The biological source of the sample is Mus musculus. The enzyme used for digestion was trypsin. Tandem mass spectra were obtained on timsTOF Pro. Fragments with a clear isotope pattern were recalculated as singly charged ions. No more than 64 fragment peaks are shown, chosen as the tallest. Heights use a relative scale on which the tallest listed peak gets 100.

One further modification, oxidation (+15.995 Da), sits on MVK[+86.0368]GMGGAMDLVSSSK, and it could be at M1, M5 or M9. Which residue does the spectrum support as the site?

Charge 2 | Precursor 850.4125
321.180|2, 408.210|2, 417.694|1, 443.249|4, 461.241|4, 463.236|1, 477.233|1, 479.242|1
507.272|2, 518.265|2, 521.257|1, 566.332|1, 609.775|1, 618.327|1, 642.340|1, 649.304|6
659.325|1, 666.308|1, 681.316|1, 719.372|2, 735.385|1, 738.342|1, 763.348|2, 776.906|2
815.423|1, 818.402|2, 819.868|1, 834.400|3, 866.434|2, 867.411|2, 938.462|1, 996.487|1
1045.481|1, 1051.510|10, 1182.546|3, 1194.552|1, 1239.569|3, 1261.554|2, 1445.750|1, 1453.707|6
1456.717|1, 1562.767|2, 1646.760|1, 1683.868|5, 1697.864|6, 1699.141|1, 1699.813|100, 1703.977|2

M[+15.9949]VK[+86.0368]GMGGAMDLVSSSK, modified at M1. A modification at M1 accounts for b3 at 461.241, y12 at 1182.546 and y14 at 1453.707, whereas one at M5 does not. Ion(s) b5 at 649.304, y11 at 1051.510 and y14 at 1453.707: match for M1, no match for M9.

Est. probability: 90%
Fragment assignments: 321.180 = y3; 408.210 = y4; 417.694 = b8(2+); 461.241 = b3; 507.272 = y5; 518.265 = b4; 649.304 = b5; 681.316 = b13-H2O(2+); 735.385 = y7; 763.348 = b7; 818.402 = parent-CH4SO(2+); 834.400 = b8; 866.434 = y8; 1051.510 = y11; 1182.546 = y12; 1239.569 = y13; 1453.707 = y14; 1699.813 = parent